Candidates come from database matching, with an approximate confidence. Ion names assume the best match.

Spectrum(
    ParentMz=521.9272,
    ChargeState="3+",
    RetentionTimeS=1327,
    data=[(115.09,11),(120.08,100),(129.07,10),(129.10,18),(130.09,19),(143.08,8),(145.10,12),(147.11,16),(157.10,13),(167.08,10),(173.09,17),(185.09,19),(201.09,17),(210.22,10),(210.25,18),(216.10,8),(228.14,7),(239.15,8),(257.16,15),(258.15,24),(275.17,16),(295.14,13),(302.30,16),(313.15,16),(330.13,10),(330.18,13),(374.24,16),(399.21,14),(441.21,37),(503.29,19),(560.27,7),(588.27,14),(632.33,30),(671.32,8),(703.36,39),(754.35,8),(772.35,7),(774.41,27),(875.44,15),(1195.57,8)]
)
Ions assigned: 115.09 -> internal AA-CO, 120.08 -> immonium F, 129.10 -> y(1)-H2O, 130.09 -> y(1)-NH3, 143.08 -> internal AA, 145.10 -> internal TA-CO, 147.11 -> y(1), 157.10 -> a(2), 167.08 -> b(2)-H2O, 173.09 -> internal TA, 185.09 -> b(2), 201.09 -> internal AE, 216.10 -> internal SQ, 228.14 -> internal VQ, 257.16 -> y(2)-H2O, 258.15 -> y(2)-NH3, 275.17 -> y(2), 295.14 -> b(3)-H2O, 313.15 -> b(3), 330.13 -> internal AEE, 374.24 -> y(3), 441.21 -> b(4), 503.29 -> y(4), 588.27 -> b(5), 632.33 -> y(5), 671.32 -> b(6)-H2O, 703.36 -> y(6), 772.35 -> b(7)-H2O, 774.41 -> y(7), 875.44 -> y(8)
ID: PSQQFTTAAEEVQK [near certain]
Modified residues: none
Monoisotopic mass: 1562.7577 Da
Precursor error: +1.4 ppm
Intensity explained: 84%
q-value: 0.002
Observed mass: 1562.760 Da

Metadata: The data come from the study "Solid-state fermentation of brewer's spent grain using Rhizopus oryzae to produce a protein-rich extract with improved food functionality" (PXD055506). Species in the dataset: Hordeum vulgare and Rhizopus arrhizus. Brewer's spent grain, a brewing side stream, was fermented in solid state with the edible fungus Rhizopus oryzae to make a protein-rich extract for food use. Proteomics characterised the protein composition of raw and fermented spent grain and of protein extracts made from fermented and non-fermented grain, including different fermentation times. Proteins extracted in iST PreOmics Lyse buffer with focused ultrasonication, digested with the iST PreOmics kit; LC-MS/MS on a Q Exactive HF. Sample details: treatment: solid-state fermentation with Rhizopus oryzae; material: brewer's spent grain. Proteolytic enzyme: trypsin. Fragmentation: HCD; instrument: Q Exactive HF.